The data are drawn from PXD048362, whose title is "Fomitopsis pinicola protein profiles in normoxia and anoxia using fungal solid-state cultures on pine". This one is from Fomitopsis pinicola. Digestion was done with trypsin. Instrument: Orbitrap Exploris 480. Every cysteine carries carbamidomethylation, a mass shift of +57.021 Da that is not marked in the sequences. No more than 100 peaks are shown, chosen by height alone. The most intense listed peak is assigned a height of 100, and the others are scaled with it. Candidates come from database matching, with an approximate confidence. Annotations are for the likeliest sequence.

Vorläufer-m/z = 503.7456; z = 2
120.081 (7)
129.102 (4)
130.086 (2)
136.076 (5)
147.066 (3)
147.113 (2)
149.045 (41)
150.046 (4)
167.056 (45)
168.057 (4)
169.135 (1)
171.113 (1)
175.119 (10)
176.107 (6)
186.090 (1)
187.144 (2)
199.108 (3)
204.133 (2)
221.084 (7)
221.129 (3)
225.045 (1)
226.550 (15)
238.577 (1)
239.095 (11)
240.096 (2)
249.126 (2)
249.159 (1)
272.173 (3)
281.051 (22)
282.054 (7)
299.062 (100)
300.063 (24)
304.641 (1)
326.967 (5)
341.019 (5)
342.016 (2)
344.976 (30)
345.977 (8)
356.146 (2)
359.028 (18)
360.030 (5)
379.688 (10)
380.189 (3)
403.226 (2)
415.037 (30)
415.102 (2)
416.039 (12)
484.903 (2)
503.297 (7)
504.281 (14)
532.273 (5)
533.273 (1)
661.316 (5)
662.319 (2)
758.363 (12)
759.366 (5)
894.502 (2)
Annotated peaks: y6 = 758.36, y1 = 175.12, y6^2+ = 379.69, Imm-F = 120.08, y4 = 532.27, y5 = 661.32, y6 M+1 = 759.37, a2 = 221.13, y6^2+ M+1 = 380.19, b2 = 249.13, y3 = 403.23, y5 M+1 = 662.32, y4 M+1 = 533.27
Sequence: FTPEELDR, 0.90
PTMs: none
Molecular formula: C44H67N11O16
Calculated mass: 1005.4767 Da
Precursor mass error: -0.1 ppm
Bond coverage: 5 of 7
Precursor neutral mass: 1005.477 Da
Residues the ladder does not order: F1-T2, L6-D7